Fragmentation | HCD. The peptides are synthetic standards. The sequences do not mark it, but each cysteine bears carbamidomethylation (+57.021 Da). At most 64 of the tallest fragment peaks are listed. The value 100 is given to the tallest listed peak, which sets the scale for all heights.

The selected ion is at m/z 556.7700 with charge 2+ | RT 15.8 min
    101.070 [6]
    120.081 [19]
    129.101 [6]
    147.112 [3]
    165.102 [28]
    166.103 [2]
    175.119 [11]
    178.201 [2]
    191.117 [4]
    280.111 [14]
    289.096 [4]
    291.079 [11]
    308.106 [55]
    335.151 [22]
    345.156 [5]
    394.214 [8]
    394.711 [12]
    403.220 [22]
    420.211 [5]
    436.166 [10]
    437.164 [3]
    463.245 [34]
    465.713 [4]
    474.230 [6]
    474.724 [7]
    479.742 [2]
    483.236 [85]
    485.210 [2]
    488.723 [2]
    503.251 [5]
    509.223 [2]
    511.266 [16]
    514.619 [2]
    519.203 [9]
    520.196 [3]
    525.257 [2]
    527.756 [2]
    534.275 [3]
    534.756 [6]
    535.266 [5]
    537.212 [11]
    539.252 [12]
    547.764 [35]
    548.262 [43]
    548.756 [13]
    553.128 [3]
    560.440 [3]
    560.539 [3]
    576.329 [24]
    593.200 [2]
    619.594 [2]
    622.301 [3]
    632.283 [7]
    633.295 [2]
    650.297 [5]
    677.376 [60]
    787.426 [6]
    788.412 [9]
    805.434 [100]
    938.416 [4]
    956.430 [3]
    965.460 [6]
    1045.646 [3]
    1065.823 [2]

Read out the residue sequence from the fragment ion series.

Converting the precursor at m/z 556.7700 (2+) to neutral mass gives 1111.525 Da.

y ladder, read from the C-terminal end, beginning with water plus a proton (19.018):
y1 175.119: +156.101 = R
y2 335.151: +160.032 = C(+57.02)
y3 463.245: +128.094 = K
y4 576.329: +113.084 = L/I
y5 677.376: +101.047 = T
y6 805.434: +128.058 = Q
y7 965.460: +160.026 = C(+57.02)
Last y -> MH+ (whole peptide): 147.07 = F

In the b series, reading runs from the N-terminus and begins at a proton (1.007):
b2 308.106: +307.099 = a gap, perhaps C(+57.02) + F
b3 436.166: +128.060 = Q
b4 537.212: +101.046 = T
b5 650.297: +113.085 = L/I
b7 938.416: +288.119 = a gap, perhaps C(+57.02) + K
MH+ - H2O - last b ion: 156.11 = R

Matched peptide: FCQTIKCR. Calculated mass: 1111.527 Da. Telling L from I takes more than these masses.

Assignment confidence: very strong, 99%
Ions assigned: {"175.119": "y1 +R", "335.151": "y2 +C", "463.245": "y3 +K", "576.329": "y4 +I", "677.376": "y5 +T", "805.434": "y6 +Q", "403.220": "y6(2+)", "965.460": "y7 +C", "483.236": "y7(2+)", "308.106": "b2 +FC", "436.166": "b3 +Q", "537.212": "b4 +T", "650.297": "b5 +I", "938.416": "b7 +KC", "787.426": "y6-H2O", "788.412": "y6-NH3", "394.214": "y6-H2O(2+)", "394.711": "y6-NH3(2+)", "474.230": "y7-H2O(2+)", "474.724": "y7-NH3(2+)", "519.203": "b4-H2O", "632.283": "b5-H2O", "280.111": "a2", "622.301": "a5", "547.764": "prec-H2O(2+)", "548.262": "prec-NH3(2+)", "289.096": "internal CQ", "101.070": "Q immonium", "120.081": "F immonium"}